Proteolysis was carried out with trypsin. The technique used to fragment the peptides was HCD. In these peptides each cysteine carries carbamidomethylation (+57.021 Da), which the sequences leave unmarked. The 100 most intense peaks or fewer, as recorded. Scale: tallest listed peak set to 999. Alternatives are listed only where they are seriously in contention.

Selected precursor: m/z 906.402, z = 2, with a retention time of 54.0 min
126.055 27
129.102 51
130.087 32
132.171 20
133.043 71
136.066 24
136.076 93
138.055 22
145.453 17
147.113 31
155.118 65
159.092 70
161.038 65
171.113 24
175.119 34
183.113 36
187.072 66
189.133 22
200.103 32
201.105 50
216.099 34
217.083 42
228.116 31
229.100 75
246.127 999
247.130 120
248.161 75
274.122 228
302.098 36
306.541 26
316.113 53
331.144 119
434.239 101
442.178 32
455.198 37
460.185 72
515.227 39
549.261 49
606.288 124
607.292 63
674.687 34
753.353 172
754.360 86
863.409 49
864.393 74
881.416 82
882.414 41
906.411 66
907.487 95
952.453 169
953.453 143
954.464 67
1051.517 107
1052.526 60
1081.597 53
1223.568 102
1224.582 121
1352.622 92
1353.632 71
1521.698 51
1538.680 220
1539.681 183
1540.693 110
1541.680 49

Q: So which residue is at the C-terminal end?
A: Lysine, i.e. K.

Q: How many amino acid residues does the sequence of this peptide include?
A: A total of 16 residues.

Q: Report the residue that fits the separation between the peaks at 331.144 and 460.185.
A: For a gap of 129.041, the match is glutamate (E), with residue mass 129.043.

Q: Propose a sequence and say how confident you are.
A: CIGEEGDVAQFGDWTK (confidence 99%)

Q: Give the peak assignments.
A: 246.127 is a2 | 274.122 is b2 | 1538.680 is y14 | 1539.681 is y14 13C | 753.353 is y6 | 952.453 is y8 | 953.453 is y8 13C | 606.288 is y5 | 1224.582 is y11 13C | 247.130 is a2 13C | 331.144 is b3 | 1540.693 is y14 13C2 | 1051.517 is y9 | 1223.568 is y11 | 434.239 is y3 | 1352.622 is y12 | 754.360 is y6 13C | 881.416 is y7 | 248.161 is y2 | 864.393 is y7-17 | 460.185 is b4 | 1353.632 is y12 13C | 133.043 is a1 | 159.092 is imm. W | 954.464 is y8 13C2 | 187.072 is internal GE | 607.292 is y5 13C | 1052.526 is y9 13C | 316.113 is internal GEE | 129.102 is y1-18 | 863.409 is y7-18 | 549.261 is y4 | 882.414 is y7 13C | 302.098 is internal EGD | 442.178 is b4-18 | 130.087 is y1-17 | 200.103 is internal AQ | 147.113 is y1 | 171.113 is internal IG

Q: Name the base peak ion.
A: At m/z 246.127 the ion is a2, which denotes the first 2 residues (CI), charge 1+, minus CO.